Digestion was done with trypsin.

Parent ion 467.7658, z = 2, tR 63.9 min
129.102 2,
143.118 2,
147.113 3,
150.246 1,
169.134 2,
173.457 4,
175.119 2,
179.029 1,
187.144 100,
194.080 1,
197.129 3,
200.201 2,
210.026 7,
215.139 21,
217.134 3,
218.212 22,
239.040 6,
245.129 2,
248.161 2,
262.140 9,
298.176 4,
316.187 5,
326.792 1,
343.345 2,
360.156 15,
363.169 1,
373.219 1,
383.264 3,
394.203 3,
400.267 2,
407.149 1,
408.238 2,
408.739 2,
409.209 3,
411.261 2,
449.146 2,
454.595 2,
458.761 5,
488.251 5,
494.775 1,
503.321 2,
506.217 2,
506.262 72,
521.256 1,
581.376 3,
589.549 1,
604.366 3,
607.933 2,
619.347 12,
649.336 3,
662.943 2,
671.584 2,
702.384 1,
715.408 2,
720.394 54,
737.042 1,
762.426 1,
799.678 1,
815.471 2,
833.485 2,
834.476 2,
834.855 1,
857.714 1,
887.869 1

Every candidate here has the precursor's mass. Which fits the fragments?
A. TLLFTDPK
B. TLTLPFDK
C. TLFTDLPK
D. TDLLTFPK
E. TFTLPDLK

Choice B (TLTLPFDK). b and y ion matches: 4 for A, 9 for B, 4 for C, 2 for D and 2 for E.

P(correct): 0.99
What each peak is:
| m/z | ion |
|---|---|
| 187.144 | a2 |
| 506.262 | y4 |
| 720.394 | y6 |
| 215.139 | b2 |
| 360.156 | internal PFD |
| 619.347 | y5 |
| 262.140 | y2 |
| 458.761 | p-H2O 2+ |
| 488.251 | y4-H2O |
| 316.187 | b3 |
| 298.176 | b3-H2O |
| 217.134 | internal PF-CO |
| 197.129 | b2-H2O |
| 409.209 | y3 |
| 147.113 | y1 |
| 245.129 | internal PF |
| 129.102 | y1-H2O |
| 408.739 | y7-H2O 2+ isotope |
| 408.238 | y7-H2O 2+ |
| 833.485 | y7 |
| 815.471 | y7-H2O |
| 411.261 | b4-H2O |
| 702.384 | y6-H2O |